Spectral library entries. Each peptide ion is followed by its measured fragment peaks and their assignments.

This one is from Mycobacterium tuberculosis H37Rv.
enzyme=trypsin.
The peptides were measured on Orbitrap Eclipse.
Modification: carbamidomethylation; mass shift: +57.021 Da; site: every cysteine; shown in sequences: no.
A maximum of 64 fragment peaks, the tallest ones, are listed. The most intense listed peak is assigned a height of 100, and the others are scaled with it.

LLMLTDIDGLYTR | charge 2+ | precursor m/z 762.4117
MZ=120.081 | intensity=27.5
MZ=129.102 | intensity=22.6
MZ=136.076 | intensity=44.9 | annotation=immonium Y
MZ=159.112 | intensity=16.8
MZ=169.133 | intensity=22.1
MZ=173.128 | intensity=30.7
MZ=175.119 | intensity=56.1 | annotation=y1
MZ=181.654 | intensity=25.7
MZ=185.092 | intensity=14.1
MZ=197.129 | intensity=22.6
MZ=199.180 | intensity=47.2 | annotation=a2
MZ=200.140 | intensity=13.1
MZ=215.139 | intensity=53.1
MZ=217.137 | intensity=19.3
MZ=227.176 | intensity=52.6 | annotation=b2
MZ=233.131 | intensity=52.9
MZ=261.126 | intensity=26.3
MZ=292.130 | intensity=16.5
MZ=322.188 | intensity=32.9
MZ=330.192 | intensity=100.0
MZ=376.197 | intensity=14.8
MZ=419.209 | intensity=14.0
MZ=457.257 | intensity=21.8
MZ=582.271 | intensity=21.8
MZ=609.337 | intensity=41.6 | annotation=y5
MZ=700.365 | intensity=19.7
MZ=705.390 | intensity=14.5
MZ=712.891 | intensity=14.1
MZ=720.395 | intensity=13.6
MZ=724.369 | intensity=18.9 | annotation=y6
MZ=734.889 | intensity=17.0
MZ=735.386 | intensity=24.1
MZ=753.357 | intensity=38.1
MZ=756.394 | intensity=35.1
MZ=792.406 | intensity=43.7
MZ=805.285 | intensity=14.9
MZ=812.935 | intensity=16.2
MZ=813.449 | intensity=22.8
MZ=824.389 | intensity=22.1
MZ=825.407 | intensity=30.8
MZ=837.443 | intensity=31.6 | annotation=y7
MZ=855.475 | intensity=21.0
MZ=868.457 | intensity=33.8
MZ=876.974 | intensity=28.2
MZ=877.476 | intensity=39.2
MZ=919.985 | intensity=28.9
MZ=921.466 | intensity=19.1
MZ=923.445 | intensity=19.5
MZ=928.016 | intensity=26.9
MZ=928.514 | intensity=36.2
MZ=933.468 | intensity=23.8
MZ=941.500 | intensity=23.6
MZ=952.471 | intensity=41.5 | annotation=y8
MZ=953.486 | intensity=36.9
MZ=978.549 | intensity=15.9
MZ=1012.570 | intensity=20.8
MZ=1013.067 | intensity=67.2
MZ=1053.518 | intensity=74.7 | annotation=y9
MZ=1090.567 | intensity=14.7
MZ=1097.477 | intensity=14.6
MZ=1108.549 | intensity=27.1
MZ=1166.604 | intensity=35.4 | annotation=y10
MZ=1182.074 | intensity=13.5
MZ=1297.651 | intensity=29.3 | annotation=y11
Confidence: almost certain, 99%

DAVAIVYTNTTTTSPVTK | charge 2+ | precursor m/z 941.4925
MZ=114.654 | intensity=3.9
MZ=122.433 | intensity=4.0
MZ=125.651 | intensity=4.3
MZ=129.102 | intensity=8.8 | annotation=y1-H2O
MZ=133.065 | intensity=6.0
MZ=136.075 | intensity=10.4 | annotation=immonium Y
MZ=148.984 | intensity=5.2
MZ=157.133 | intensity=6.5
MZ=159.076 | intensity=10.8 | annotation=a2
MZ=160.898 | intensity=5.3
MZ=175.119 | intensity=9.3
MZ=181.667 | intensity=23.9
MZ=182.521 | intensity=4.9
MZ=185.581 | intensity=5.1
MZ=187.071 | intensity=20.3 | annotation=b2
MZ=196.483 | intensity=5.8
MZ=197.128 | intensity=8.7 | annotation=internal PV
MZ=237.519 | intensity=6.1
MZ=241.118 | intensity=8.9
MZ=248.161 | intensity=11.0 | annotation=y2
MZ=286.140 | intensity=73.9 | annotation=b3
MZ=292.175 | intensity=7.5
MZ=298.176 | intensity=7.1 | annotation=internal PVT
MZ=300.155 | intensity=8.2
MZ=316.792 | intensity=6.2
MZ=330.192 | intensity=100.0
MZ=357.178 | intensity=86.6 | annotation=b4
MZ=381.498 | intensity=6.9
MZ=399.224 | intensity=7.7
MZ=425.240 | intensity=11.5
MZ=444.283 | intensity=61.9 | annotation=y4
MZ=453.576 | intensity=7.0
MZ=457.257 | intensity=17.5
MZ=470.261 | intensity=27.9 | annotation=b5
MZ=501.047 | intensity=11.0
MZ=531.313 | intensity=16.4 | annotation=y5
MZ=727.343 | intensity=7.1
MZ=733.409 | intensity=8.3 | annotation=y7
MZ=754.078 | intensity=15.8
MZ=935.504 | intensity=8.8 | annotation=y9
MZ=1049.542 | intensity=12.0 | annotation=y10
MZ=1150.605 | intensity=16.3 | annotation=y11
MZ=1313.649 | intensity=27.8 | annotation=y12
MZ=1412.738 | intensity=14.5 | annotation=y13
Confidence: almost certain, 99%

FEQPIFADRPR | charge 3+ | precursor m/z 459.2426
MZ=120.081 | intensity=50.1 | annotation=immonium F
MZ=123.081 | intensity=3.5
MZ=129.066 | intensity=4.1
MZ=129.102 | intensity=4.5
MZ=133.065 | intensity=100.0
MZ=136.076 | intensity=6.6
MZ=149.023 | intensity=8.7
MZ=159.092 | intensity=5.2
MZ=163.039 | intensity=16.0
MZ=170.060 | intensity=3.0
MZ=175.119 | intensity=11.8 | annotation=y1
MZ=181.658 | intensity=3.4
MZ=183.150 | intensity=11.6 | annotation=internal PI-CO
MZ=186.092 | intensity=4.5
MZ=197.128 | intensity=5.2
MZ=199.133 | intensity=4.8
MZ=200.138 | intensity=4.9
MZ=201.123 | intensity=3.0
MZ=208.109 | intensity=4.7
MZ=211.144 | intensity=5.0 | annotation=internal PI
MZ=214.640 | intensity=7.2 | annotation=y3++
MZ=215.129 | intensity=5.2
MZ=217.123 | intensity=7.4
MZ=237.148 | intensity=3.1
MZ=249.124 | intensity=19.2 | annotation=a2
MZ=255.147 | intensity=6.0 | annotation=y2-NH3
MZ=272.173 | intensity=15.1 | annotation=y2
MZ=277.119 | intensity=6.8 | annotation=b2
MZ=288.092 | intensity=4.0
MZ=309.098 | intensity=4.1
MZ=311.113 | intensity=3.5
MZ=361.200 | intensity=7.0
MZ=381.208 | intensity=10.3 | annotation=y6++
MZ=402.227 | intensity=5.7
MZ=428.275 | intensity=12.8 | annotation=y3
MZ=437.751 | intensity=6.5 | annotation=y7++
MZ=438.246 | intensity=4.4
MZ=441.151 | intensity=3.5
MZ=441.264 | intensity=3.2
MZ=450.770 | intensity=10.3
MZ=486.276 | intensity=46.1 | annotation=y8++
MZ=486.354 | intensity=3.5
MZ=532.789 | intensity=3.1
MZ=533.282 | intensity=3.0
MZ=541.300 | intensity=10.8 | annotation=y9-H2O++
MZ=541.796 | intensity=30.7 | annotation=y9-NH3++
MZ=548.356 | intensity=3.1
MZ=550.307 | intensity=6.9 | annotation=y9++
MZ=560.319 | intensity=4.8
MZ=590.347 | intensity=5.6
MZ=597.312 | intensity=8.8 | annotation=b5-H2O
MZ=605.815 | intensity=3.0 | annotation=y10-H2O++
MZ=606.322 | intensity=5.0
MZ=614.828 | intensity=9.1 | annotation=y10++
MZ=618.340 | intensity=8.4
MZ=677.399 | intensity=8.6
MZ=702.378 | intensity=5.2
MZ=706.390 | intensity=5.6
MZ=731.429 | intensity=5.2
MZ=744.384 | intensity=10.4
MZ=761.405 | intensity=8.6 | annotation=y6
MZ=803.435 | intensity=3.4
MZ=857.462 | intensity=4.1 | annotation=y7-NH3
MZ=971.533 | intensity=2.9
Confidence: almost certain, 99%

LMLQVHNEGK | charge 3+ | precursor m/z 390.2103
MZ=110.071 | intensity=8.6 | annotation=immonium H
MZ=113.071 | intensity=4.2
MZ=115.087 | intensity=3.7
MZ=120.081 | intensity=25.1
MZ=124.112 | intensity=4.6
MZ=129.102 | intensity=15.2 | annotation=y1-H2O
MZ=130.086 | intensity=5.4 | annotation=y1-NH3
MZ=131.081 | intensity=5.1
MZ=131.118 | intensity=5.8
MZ=136.076 | intensity=5.0
MZ=142.086 | intensity=3.3
MZ=147.113 | intensity=7.3 | annotation=y1
MZ=149.024 | intensity=6.4
MZ=157.134 | intensity=5.5
MZ=158.093 | intensity=3.6
MZ=169.134 | intensity=39.4
MZ=172.116 | intensity=8.6
MZ=173.128 | intensity=6.2
MZ=175.119 | intensity=18.3
MZ=200.140 | intensity=4.5
MZ=204.135 | intensity=10.9 | annotation=y2
MZ=217.137 | intensity=30.9 | annotation=a2
MZ=225.124 | intensity=3.4
MZ=237.135 | intensity=5.6
MZ=242.151 | intensity=7.9
MZ=245.132 | intensity=3.9 | annotation=b2
MZ=252.109 | intensity=6.8
MZ=272.174 | intensity=5.1
MZ=288.204 | intensity=3.3
MZ=315.168 | intensity=3.9 | annotation=y3-H2O
MZ=330.192 | intensity=100.0
MZ=330.247 | intensity=21.5
MZ=346.190 | intensity=4.9
MZ=351.179 | intensity=3.4 | annotation=internal VHN
MZ=363.143 | intensity=3.3 | annotation=internal HNE-H2O
MZ=363.214 | intensity=5.1
MZ=365.192 | intensity=4.5 | annotation=internal QVH
MZ=373.192 | intensity=5.0 | annotation=internal MLQ
MZ=374.219 | intensity=11.9
MZ=381.154 | intensity=4.1 | annotation=internal HNE
MZ=381.215 | intensity=6.3
MZ=397.203 | intensity=4.5 | annotation=y7-H2O++
MZ=397.698 | intensity=6.7 | annotation=y7-NH3++
MZ=402.248 | intensity=7.2
MZ=403.250 | intensity=8.3
MZ=430.196 | intensity=3.6 | annotation=y4-NH3
MZ=447.222 | intensity=15.3 | annotation=y4
MZ=470.311 | intensity=4.1
MZ=471.313 | intensity=4.9
MZ=473.285 | intensity=15.5
MZ=474.288 | intensity=23.5
MZ=494.299 | intensity=3.6
MZ=559.322 | intensity=3.7
MZ=567.261 | intensity=3.5 | annotation=y5-NH3
MZ=584.281 | intensity=15.4 | annotation=y5
MZ=591.258 | intensity=3.5
MZ=595.285 | intensity=6.7
MZ=620.353 | intensity=5.9
MZ=621.357 | intensity=27.1
MZ=627.367 | intensity=4.1
MZ=683.350 | intensity=15.3 | annotation=y6
MZ=769.463 | intensity=6.6
MZ=794.385 | intensity=6.9 | annotation=y7-NH3
MZ=811.412 | intensity=4.1 | annotation=y7
Confidence: almost certain, 99%